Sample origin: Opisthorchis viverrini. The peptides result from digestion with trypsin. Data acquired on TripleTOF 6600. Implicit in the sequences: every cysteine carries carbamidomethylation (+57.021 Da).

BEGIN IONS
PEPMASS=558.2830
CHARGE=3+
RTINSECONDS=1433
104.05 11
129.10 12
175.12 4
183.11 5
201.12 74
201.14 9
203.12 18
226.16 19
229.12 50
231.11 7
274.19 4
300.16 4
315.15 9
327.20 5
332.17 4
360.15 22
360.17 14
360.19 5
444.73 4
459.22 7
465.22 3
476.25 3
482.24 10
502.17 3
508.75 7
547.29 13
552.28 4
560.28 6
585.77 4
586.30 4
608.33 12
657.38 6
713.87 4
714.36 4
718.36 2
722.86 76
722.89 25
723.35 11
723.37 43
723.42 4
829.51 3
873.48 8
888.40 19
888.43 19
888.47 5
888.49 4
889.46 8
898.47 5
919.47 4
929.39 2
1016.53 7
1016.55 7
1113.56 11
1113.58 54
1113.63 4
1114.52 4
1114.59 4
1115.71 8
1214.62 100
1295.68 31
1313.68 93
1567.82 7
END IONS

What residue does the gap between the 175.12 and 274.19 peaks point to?
For a gap of 99.07, the match is valine (V), with residue mass 99.07.

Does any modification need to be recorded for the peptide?
No, nothing to report.

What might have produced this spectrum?
DLMVTPKPEDCIVR
Posterior probability: 99%

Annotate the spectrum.
175.12	y1
274.19	y2
547.29	y4
888.43	y7
444.73	y7^2+
1016.53	y8
508.75	y8^2+
1113.58	y9
1214.62	y10
1313.68	y11
722.86	y12^2+
482.24	y12^3+
229.12	b2
360.15	b3
459.22	b4
560.28	b5
1295.68	y11-18
713.87	y12-18^2+
714.36	y12-17^2+
201.12	a2
332.17	a3
552.28	precursor-18^3+
203.12	int MV-28
226.16	int PK
231.11	int MV
327.20	int TPK
104.05	immonium M
723.35	y12^2+ iso1
1114.59	y9 iso1